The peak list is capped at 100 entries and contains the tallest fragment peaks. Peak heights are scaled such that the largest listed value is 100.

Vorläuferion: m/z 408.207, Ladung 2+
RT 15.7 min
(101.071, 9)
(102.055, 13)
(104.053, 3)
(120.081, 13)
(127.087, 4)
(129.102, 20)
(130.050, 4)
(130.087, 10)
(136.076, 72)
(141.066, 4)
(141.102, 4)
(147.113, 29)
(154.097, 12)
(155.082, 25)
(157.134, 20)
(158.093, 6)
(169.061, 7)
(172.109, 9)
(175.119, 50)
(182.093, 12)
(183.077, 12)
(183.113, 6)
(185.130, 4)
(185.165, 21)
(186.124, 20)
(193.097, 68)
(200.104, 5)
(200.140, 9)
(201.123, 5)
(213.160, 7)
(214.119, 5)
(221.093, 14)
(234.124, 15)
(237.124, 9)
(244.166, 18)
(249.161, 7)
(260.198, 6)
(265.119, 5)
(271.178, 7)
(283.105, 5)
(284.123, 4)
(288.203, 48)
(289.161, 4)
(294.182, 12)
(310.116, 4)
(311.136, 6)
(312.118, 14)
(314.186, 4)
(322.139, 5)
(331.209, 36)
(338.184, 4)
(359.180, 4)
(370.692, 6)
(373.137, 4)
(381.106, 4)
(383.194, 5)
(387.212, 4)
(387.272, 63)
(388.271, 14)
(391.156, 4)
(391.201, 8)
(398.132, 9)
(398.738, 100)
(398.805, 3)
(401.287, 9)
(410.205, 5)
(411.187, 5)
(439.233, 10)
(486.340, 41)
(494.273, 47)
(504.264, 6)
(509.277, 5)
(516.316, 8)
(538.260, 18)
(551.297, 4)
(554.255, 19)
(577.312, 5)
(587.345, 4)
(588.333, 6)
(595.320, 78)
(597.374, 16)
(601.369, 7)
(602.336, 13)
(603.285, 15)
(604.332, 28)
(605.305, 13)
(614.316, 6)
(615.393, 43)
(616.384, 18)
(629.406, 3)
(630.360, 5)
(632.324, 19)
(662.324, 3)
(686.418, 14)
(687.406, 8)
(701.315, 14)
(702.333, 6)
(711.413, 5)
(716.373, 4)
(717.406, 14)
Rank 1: GYTYGVR
Probability: 95%
Modifications: none | Formula: C37H54N10O11 | Share of listed intensity explained: 27% | Bonds covered: 4 of 6 | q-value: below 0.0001 | From protein: Peptidase M16 domain protein (Celly_2535, F0RIK8) | Organism: Cellulophaga lytica
Fragment annotation:
| m/z | ion |
|---|---|
| 136.076 | imm. Y |
| 158.093 | y1-NH3 |
| 175.119 | y1 |
| 193.097 | a2 |
| 221.093 | b2 |
| 289.161 | y5-H2O(2+) |
| 314.186 | y3-NH3 |
| 322.139 | b3 |
| 331.209 | y3 |
| 370.692 | y6-H2O(2+) |
| 494.273 | y4 |
| 577.312 | y5-H2O |
| 595.320 | y5 |

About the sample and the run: Species in the dataset: Cellulophaga lytica and Pseudosulfitobacter pseudonitzschiae. Conditions of this sample: material: cells from agar colonies; medium: RMAR agar (1.2% agar). The protein sample was treated with trypsin for digestion. Peptides were fragmented with HCD and the spectra were recorded on Orbitrap Exploris 480.